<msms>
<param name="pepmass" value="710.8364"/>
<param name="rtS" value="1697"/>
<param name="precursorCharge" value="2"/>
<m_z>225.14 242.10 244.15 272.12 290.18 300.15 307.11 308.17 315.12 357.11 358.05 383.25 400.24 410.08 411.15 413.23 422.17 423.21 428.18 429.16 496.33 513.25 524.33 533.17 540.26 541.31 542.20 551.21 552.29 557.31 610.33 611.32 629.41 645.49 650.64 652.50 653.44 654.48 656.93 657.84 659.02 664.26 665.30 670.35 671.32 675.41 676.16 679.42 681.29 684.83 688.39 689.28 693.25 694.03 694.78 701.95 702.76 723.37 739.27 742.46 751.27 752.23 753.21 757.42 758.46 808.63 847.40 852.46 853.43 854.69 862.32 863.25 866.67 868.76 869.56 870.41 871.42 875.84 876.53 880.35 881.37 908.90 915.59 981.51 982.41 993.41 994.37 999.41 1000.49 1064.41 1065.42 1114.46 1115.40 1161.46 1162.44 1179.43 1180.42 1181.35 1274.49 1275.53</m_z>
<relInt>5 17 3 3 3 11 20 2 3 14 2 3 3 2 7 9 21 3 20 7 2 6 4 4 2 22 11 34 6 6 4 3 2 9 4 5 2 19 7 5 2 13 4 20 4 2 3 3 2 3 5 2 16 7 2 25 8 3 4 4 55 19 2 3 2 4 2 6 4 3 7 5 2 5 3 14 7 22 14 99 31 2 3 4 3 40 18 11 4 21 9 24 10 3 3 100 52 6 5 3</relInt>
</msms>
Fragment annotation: 225.14: b2-NH3, 242.10: b2, 307.11: y2, 357.11: b3, 358.05: b3+i, 400.24: a4, 410.08: b4-H2O, 411.15: b4-NH3, 422.17: y3, 423.21: y3+i, 428.18: b4, 429.16: b4+i, 513.25: a5, 541.31: b5, 551.21: y4, 552.29: y4+i, 645.49: y11-H2O²⁺, 654.48: y11²⁺, 664.26: y5, 665.30: y5+i, 670.35: b6, 671.32: b6+i, 701.95: parent-H2O²⁺, 739.27: b7-H2O, 751.27: y6, 752.23: y6+i, 757.42: b7, 852.46: b8-H2O, 862.32: y7-H2O, 870.41: b8, 871.42: b8+i, 880.35: y7, 881.37: y7+i, 981.51: b9-H2O, 993.41: y8, 994.37: y8+i, 999.41: b9, 1000.49: b9+i, 1064.41: y9, 1065.42: y9+i, 1114.46: b10, 1115.40: b10+i, 1161.46: y10-H2O, 1162.44: y10-NH3, 1179.43: y10, 1180.42: y10+i, 1274.49: b11, 1275.53: b11+i
Match: IQDAIESLEDC(cam)K 99%
Modifications: carbamidomethylation on C11 | Molecular formula: C58H97N15O24S | Theoretical neutral mass: 1419.6552 Da | Mass error: +2.2 ppm | Bond coverage: 11 of 11 | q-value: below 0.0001 | Protein match: phosphoenolpyruvate--glycerone phosphotransferase (dhaM, A0AAC9QRG1) | Residues: 51-62 | Taxon: Eubacterium limosum | Residues whose order the peaks leave open: none

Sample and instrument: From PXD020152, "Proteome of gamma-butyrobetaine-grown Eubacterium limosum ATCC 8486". Origin (species): Eubacterium limosum. Experimental condition: strain: ATCC 8486; genome: CP019962.1; material: cells; treatment: gamma-butyrobetaine as growth substrate; dose: 50 mM; medium: defined anaerobic low salt medium. The proteins underwent trypsin digestion. Note that the instrument was Orbitrap Fusion. Low-resolution MS/MS; allow 0.5 m/z on fragment masses.